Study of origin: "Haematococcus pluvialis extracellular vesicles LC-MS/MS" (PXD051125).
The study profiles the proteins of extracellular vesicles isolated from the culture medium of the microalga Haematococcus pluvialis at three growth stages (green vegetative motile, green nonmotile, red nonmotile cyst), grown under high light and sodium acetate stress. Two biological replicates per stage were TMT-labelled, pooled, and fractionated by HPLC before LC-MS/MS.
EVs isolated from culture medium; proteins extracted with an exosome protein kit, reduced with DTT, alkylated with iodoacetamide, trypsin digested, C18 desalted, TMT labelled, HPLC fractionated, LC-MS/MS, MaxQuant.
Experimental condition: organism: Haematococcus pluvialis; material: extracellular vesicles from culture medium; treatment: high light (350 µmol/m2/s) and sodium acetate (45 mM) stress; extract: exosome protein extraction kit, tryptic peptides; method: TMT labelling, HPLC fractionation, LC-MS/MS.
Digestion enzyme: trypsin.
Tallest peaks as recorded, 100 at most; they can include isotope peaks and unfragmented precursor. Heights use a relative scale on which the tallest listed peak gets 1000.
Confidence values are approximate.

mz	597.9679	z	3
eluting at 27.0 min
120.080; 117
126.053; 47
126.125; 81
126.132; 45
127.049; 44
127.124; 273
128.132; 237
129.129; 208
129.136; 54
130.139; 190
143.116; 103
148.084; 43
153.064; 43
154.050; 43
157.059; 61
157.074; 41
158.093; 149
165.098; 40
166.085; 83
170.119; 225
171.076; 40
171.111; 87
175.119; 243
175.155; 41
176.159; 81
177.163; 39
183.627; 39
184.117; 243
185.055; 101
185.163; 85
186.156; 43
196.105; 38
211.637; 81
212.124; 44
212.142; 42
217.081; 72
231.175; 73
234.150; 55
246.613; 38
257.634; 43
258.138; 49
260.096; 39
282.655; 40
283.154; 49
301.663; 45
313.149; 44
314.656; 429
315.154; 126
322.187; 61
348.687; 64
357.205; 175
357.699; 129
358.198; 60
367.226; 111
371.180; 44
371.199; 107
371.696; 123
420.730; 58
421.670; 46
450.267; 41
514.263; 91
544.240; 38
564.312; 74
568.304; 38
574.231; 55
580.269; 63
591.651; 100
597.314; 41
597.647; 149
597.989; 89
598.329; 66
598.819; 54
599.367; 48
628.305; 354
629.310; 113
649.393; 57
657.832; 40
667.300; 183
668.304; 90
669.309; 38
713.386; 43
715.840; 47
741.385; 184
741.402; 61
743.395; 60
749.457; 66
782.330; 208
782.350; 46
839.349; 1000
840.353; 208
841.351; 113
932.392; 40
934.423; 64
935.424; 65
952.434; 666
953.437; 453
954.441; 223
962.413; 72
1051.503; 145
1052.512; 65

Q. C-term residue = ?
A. Arginine, written R.

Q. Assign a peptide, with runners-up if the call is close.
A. (tmt)-HM(ox)NLVLGDSEEFR [0.99]

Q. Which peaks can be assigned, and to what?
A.
imm. F	120.080
reporter	126.125
reporter	126.132
reporter	127.124
reporter	128.132
reporter	129.129
reporter	129.136
reporter	130.139
int LG-CO	143.116
y1-NH3+	158.093
int LG	171.111
y1+	175.119
b1++	184.117
int SE	217.081
b2++	257.634
b3++	314.656
y2+	322.187
b1+	367.226
b4++	371.199
b5++	420.730
b2-CH4SO+	450.267
b2+	514.263
y4+	580.269
b3+	628.305
b3+ 13C	629.310
y5+	667.300
y5+ 13C	668.304
y5+ 13C2	669.309
b4+	741.385
y6+	782.330
y7+	839.349
y7+ 13C	840.353
y7+ 13C2	841.351
y8-H2O+	934.423
y8-H2O+ 13C	935.424
y8+	952.434
y8+ 13C	953.437
y8+ 13C2	954.441
y9+	1051.503
y9+ 13C	1052.512

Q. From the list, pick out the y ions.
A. y1, y2, y4, y5, y6, y7, y8 and y9.

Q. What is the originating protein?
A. Sm protein B (HaLaN_06250, A0A699YVK8, Haematococcus lacustris), residues 37 to 49.